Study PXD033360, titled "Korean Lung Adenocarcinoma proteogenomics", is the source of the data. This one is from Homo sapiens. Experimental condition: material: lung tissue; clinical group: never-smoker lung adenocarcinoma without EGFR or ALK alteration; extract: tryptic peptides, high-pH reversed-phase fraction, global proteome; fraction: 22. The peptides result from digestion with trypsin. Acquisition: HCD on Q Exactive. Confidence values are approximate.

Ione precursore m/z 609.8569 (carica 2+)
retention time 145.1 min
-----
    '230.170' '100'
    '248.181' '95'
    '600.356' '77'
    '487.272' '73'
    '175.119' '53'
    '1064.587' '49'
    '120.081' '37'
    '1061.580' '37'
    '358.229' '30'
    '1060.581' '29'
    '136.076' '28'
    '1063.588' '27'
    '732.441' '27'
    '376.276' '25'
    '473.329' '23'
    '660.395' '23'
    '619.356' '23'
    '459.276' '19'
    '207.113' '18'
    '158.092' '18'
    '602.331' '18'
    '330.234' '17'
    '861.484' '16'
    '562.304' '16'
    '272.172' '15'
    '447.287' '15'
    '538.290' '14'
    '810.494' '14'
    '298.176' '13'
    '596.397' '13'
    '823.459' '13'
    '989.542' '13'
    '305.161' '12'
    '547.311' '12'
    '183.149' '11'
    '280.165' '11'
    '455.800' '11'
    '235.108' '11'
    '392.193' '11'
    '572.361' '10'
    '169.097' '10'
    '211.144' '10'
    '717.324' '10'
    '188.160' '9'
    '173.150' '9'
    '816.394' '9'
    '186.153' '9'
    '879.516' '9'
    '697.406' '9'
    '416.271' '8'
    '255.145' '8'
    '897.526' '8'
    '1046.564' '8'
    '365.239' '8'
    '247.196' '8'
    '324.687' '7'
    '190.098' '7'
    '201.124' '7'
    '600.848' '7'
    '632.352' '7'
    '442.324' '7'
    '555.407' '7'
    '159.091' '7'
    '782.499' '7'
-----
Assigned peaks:
  120.081 imm F
  158.092 y1-NH3
  175.119 y1
  230.170 cleaved tag
  280.165 int PLS-H2O
  298.176 int PLS
  305.161 y2-NH3
  330.234 a1
  358.229 b1
  392.193 y3-NH3
  459.276 a2
  487.272 b2
  572.361 a3
  600.356 b3
  600.848 prec-H2O++
  602.331 y5-NH3
  619.356 y5
  697.406 b4
  732.441 y6
  782.499 a5
  810.494 b5
  861.484 y7
  879.516 b6-H2O
  897.526 b6
Proposed peptide: [TMT6plex]-QELPLSFR (confidence 0.99)
Formula: C53[13C]4H92N13[15N]O15 | Calculated monoisotopic mass: 1217.6971 Da | Bonds covered: 7 of 7 | Organism: Homo sapiens | Neutral mass: 1217.699 Da